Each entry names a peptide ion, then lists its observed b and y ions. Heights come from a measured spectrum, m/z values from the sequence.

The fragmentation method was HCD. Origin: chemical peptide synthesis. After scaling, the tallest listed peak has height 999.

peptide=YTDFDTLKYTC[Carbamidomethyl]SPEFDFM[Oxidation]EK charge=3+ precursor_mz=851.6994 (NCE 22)
265.118 325 (b2+)
380.145 163 (b3+)
527.214 70 (b4+)
529.729 697 (y8++)
570.259 70 (y4+)
573.245 163 (y9++)
624.793 46 (b10++)
642.241 93 (b5+)
653.260 70 (y10++)
685.286 116 (y5+)
703.784 46 (y11++)
704.808 70 (b11++)
743.288 46 (b6+)
748.324 163 (b12++)
785.315 46 (y12++)
832.355 163 (y6+)
849.363 139 (y13++)
856.372 116 (b7+)
861.372 93 (b14++)
905.905 93 (y14++)
956.429 163 (y15++)
961.397 70 (y7+)
984.467 46 (b8+)
1013.942 302 (y16++)
1058.450 604 (y8+)
1087.476 209 (y17++)
1144.990 627 (y18++)
1145.482 999 (y9+)
1147.531 70 (b9+)
1195.514 163 (y19++)
1248.578 70 (b10+)
1305.513 70 (y10+)
1408.609 70 (b11+)
1495.641 139 (b12+)

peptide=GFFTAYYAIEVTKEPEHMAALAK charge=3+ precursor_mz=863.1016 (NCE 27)
147.113 90 (y1+)
205.097 190 (b2+)
352.166 240 (b3+)
453.213 220 (b4+)
484.255 70 (y9++)
524.250 150 (b5+)
687.314 60 (b6+)
712.882 100 (y13++)
741.408 60 (y7+)
746.380 60 (b13++)
777.403 230 (y14++)
833.945 190 (y15++)
869.464 280 (y16++)
870.450 180 (y8+)
950.995 639 (y17++)
967.503 230 (y9+)
1032.527 999 (y18++)
1034.498 60 (b9+)
1068.046 779 (y19++)
1096.546 150 (y10+)
1118.570 679 (y20++)
1192.104 440 (y21++)

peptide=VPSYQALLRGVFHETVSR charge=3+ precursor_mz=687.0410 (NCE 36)
175.119 110 (y1+)
197.128 70 (b2+)
262.151 10 (y2+)
284.160 30 (b3+)
361.219 10 (y3+)
364.688 50 (y6++)
462.267 110 (y4+)
591.310 100 (y5+)
594.318 40 (y10++)
650.860 40 (y11++)
707.402 110 (y12++)
728.369 60 (y6+)
734.907 10 (b13++)
742.920 310 (y13++)
806.950 360 (y14++)
875.437 60 (y7+)
888.481 430 (y15++)
931.997 999 (y16++)
980.524 410 (y17++)
1031.527 70 (y9+)
1085.610 20 (b10+)

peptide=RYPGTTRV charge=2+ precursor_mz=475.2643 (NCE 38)
118.086 90 (y1+)
274.187 70 (y2+)
315.682 160 (y6++)
320.172 310 (b2+)
375.235 30 (y3+)
416.725 230 (b7++)
417.224 999 (b3+)
474.246 200 (b4+)
476.283 40 (y4+)
533.304 190 (y5+)
575.294 300 (b5+)
630.357 969 (y6+)
676.341 270 (b6+)
793.420 300 (y7+)

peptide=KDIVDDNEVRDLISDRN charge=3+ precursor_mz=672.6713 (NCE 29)
133.061 28 (y1+)
244.129 208 (b2+)
289.162 166 (y2+)
357.213 166 (b3+)
456.282 83 (b4+)
491.221 55 (y4+)
494.762 28 (y8++)
544.296 361 (y9++)
571.309 55 (b5+)
592.799 14 (b10++)
604.305 42 (y5+)
608.818 42 (y10++)
650.312 42 (b11++)
665.839 389 (y11++)
686.336 83 (b6+)
706.854 28 (b12++)
717.389 69 (y6+)
723.353 305 (y12++)
763.396 28 (b13++)
780.866 513 (y13++)
830.400 652 (y14++)
832.416 28 (y7+)
864.426 55 (b15++)
886.942 611 (y15++)
929.421 69 (b8+)
944.456 999 (y16++)

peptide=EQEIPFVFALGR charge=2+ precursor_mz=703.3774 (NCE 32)
175.119 20 (y1+)
232.140 20 (y2+)
258.108 100 (b2+)
345.224 10 (y3+)
387.151 190 (b3+)
416.262 30 (y4+)
453.763 60 (y8++)
500.235 10 (b4+)
563.330 80 (y5+)
662.398 50 (y6+)
809.467 40 (y7+)
906.520 999 (y8+)
1019.604 60 (y9+)
1148.646 90 (y10+)

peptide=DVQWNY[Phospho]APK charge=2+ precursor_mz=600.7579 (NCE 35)
147.113 450 (y1+)
215.103 390 (b2+)
244.166 999 (y2+)
315.203 370 (y3+)
343.161 170 (b3+)
558.232 330 (y4+)
672.275 649 (y5+)
858.355 699 (y6+)

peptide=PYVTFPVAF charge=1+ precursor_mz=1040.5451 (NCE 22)
261.123 50 (b2+)
360.192 180 (b3+)
433.245 819 (y4+)
461.239 140 (b4+)
580.313 490 (y5+)
608.308 999 (b5+)
681.361 170 (y6+)
705.361 90 (b6+)
780.429 50 (y7+)
804.429 240 (b7+)
875.466 519 (b8+)

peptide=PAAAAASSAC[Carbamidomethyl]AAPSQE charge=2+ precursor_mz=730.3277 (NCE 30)
148.060 20 (y1+)
169.097 40 (b2+)
240.134 80 (b3+)
276.119 170 (y2+)
311.171 90 (b4+)
363.151 120 (y3+)
382.208 120 (b5+)
453.246 160 (b6+)
460.204 999 (y4+)
531.241 140 (y5+)
540.278 60 (b7+)
627.310 20 (b8+)
698.347 50 (b9+)
858.377 80 (b10+)
929.415 130 (b11+)
1000.452 200 (b12+)

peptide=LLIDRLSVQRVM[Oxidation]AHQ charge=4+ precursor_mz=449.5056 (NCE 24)
147.076 50 (y1+)
227.175 80 (b2+)
447.579 10 (y11+++)
485.921 70 (y12+++)
523.616 999 (y13+++)
561.310 400 (y14+++)